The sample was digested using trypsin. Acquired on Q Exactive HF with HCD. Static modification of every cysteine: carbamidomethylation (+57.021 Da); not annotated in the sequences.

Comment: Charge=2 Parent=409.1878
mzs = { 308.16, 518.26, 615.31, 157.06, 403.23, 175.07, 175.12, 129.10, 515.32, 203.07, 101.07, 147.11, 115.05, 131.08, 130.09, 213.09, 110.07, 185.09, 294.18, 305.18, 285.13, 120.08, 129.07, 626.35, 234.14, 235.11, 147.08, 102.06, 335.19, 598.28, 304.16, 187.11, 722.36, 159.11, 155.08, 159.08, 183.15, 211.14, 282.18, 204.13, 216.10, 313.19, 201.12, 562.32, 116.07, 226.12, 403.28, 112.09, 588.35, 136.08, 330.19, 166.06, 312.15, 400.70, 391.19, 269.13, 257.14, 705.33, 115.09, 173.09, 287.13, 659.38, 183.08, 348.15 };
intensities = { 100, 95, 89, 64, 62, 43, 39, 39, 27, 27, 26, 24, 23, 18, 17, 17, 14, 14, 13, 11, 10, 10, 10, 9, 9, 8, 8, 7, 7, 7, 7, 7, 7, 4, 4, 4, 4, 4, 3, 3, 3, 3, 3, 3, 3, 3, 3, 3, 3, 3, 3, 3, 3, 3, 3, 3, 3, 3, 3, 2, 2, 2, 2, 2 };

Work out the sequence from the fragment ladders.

The 2+ precursor ion, m/z 409.1878, has neutral mass 816.361 Da.

y ions: C-terminus first, starting mass water plus a proton (19.018):
y1 175.12: +156.10 = R
y2 304.16: +129.04 = E
y3 403.23: +99.07 = V
y4 518.26: +115.03 = D
y5 615.31: +97.05 = P
Taking the last y ion from MH+ leaves 202.06 = a gap consistent with A + M, or D + S

What the steps support is [202.06 Da]PDVER; they leave the rest open.

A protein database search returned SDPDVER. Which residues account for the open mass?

Gap 202.06 -> SD (202.059)
Total: 816.361 Da calculated, 816.361 Da from the precursor.

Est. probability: 98%
Assigned peaks:
- immonium E, 102.06
- immonium R-NH3, 112.09
- a2, 175.07
- y1, 175.12
- internal-DP-CO, 185.09
- b2, 203.07
- internal-DP, 213.09
- y2-NH3, 287.13
- y2, 304.16
- y5++, 308.16
- internal-PDV, 312.15
- y3, 403.23
- y4, 518.26
- y5-NH3, 598.28
- y5, 615.31